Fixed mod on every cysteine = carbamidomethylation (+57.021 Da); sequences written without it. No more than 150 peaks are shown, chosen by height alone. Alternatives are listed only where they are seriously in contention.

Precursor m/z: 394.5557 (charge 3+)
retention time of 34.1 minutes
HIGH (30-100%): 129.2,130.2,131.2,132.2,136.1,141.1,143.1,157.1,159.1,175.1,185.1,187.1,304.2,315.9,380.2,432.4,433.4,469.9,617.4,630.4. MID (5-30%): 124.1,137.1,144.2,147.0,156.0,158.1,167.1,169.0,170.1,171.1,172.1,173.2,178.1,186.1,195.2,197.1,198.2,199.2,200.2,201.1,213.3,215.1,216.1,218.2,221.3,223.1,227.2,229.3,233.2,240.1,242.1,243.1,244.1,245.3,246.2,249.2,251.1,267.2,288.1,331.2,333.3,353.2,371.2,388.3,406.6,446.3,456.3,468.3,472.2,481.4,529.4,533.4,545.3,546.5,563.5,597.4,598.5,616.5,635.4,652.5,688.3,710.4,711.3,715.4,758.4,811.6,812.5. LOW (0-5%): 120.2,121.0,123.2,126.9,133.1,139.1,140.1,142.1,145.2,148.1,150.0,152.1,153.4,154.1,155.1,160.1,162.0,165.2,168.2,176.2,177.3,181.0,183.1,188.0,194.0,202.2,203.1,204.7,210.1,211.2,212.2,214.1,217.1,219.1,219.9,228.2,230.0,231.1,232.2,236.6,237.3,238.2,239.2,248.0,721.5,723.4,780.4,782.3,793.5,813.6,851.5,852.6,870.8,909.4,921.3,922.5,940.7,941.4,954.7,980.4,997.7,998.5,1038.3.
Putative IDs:
1. LAGETLEHLAK | 99%
Modifications: none; Molecular formula: C52H88N14O17; Cleavages seen: 9 of 10; Observed mass: 1180.645 Da
Ions assigned:
129.2,y1-18
147.0,y1
157.1,a2
185.1,b2
218.2,y2
242.1,b3
331.2,y3
353.2,b4-18
371.2,b4
406.6,y7^2
468.3,y4
472.2,b5
597.4,y5
710.4,y6
811.6,y7
851.5,b8
852.6,b8+i
940.7,y8
997.7,y9

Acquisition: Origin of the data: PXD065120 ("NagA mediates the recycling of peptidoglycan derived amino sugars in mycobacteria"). organism=Mycolicibacterium smegmatis. Proteins were proteolysed with trypsin. These spectra were measured on Orbitrap Fusion. The fragment scans are low resolution (about ±0.5 m/z).